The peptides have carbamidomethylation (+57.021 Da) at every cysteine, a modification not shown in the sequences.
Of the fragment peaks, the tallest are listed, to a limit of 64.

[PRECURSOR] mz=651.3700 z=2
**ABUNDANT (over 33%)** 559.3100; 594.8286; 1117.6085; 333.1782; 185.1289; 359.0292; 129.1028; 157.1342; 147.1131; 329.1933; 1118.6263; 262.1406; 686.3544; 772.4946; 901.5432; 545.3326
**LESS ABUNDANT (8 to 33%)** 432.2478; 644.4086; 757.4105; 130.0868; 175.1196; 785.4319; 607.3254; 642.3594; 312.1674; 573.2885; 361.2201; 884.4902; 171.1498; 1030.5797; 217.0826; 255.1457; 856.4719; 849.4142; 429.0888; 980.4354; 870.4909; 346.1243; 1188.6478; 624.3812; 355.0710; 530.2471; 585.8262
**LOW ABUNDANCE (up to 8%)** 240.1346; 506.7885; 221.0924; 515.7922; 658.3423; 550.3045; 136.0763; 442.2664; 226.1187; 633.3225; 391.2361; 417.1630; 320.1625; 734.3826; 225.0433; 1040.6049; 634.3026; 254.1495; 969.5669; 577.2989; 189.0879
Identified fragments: y1 +K 147.1131, y2 +D 262.1406, y3 +A 333.1782, y4 +V 432.2478, y5 +L 545.3326, y7 +KV 772.4946, y8 +E 901.5432, y9 +E 1030.5797, y9++ 515.7922, y10 +S 1117.6085, y10++ 559.3100, y11 +A 1188.6478, y11++ 594.8286, b2 +IA 185.1289, b5 +SEE 530.2471, b6 +K 658.3423, b7 +V 757.4105, b8 +L 870.4909, b9 +V 969.5669, b10 +A 1040.6049, y1-H2O 129.1028, y1-NH3 130.0868, y8-H2O++ 442.2664, y9-H2O++ 506.7885, y10-H2O++ 550.3045, y11-H2O++ 585.8262, b3-H2O 254.1495, a2 157.1342, p-H2O++ 642.3594, int SE-CO 189.0879, int SE 217.0826, int SEE 346.1243, int ASEE 417.1630
Candidates: {"IASEEKVLVADK": 0.99}
Modified residues: none; Elemental formula: C57H100N14O20; Share of listed intensity explained: 63%; Cleavages seen: 11 of 11; Source protein: tRNA (guanine-N(7)-)-methyltransferase non-catalytic subunit WDR4 (WDR4, P57081); Location: 111-122

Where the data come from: The sample is from Homo sapiens. Fragmentation by HCD.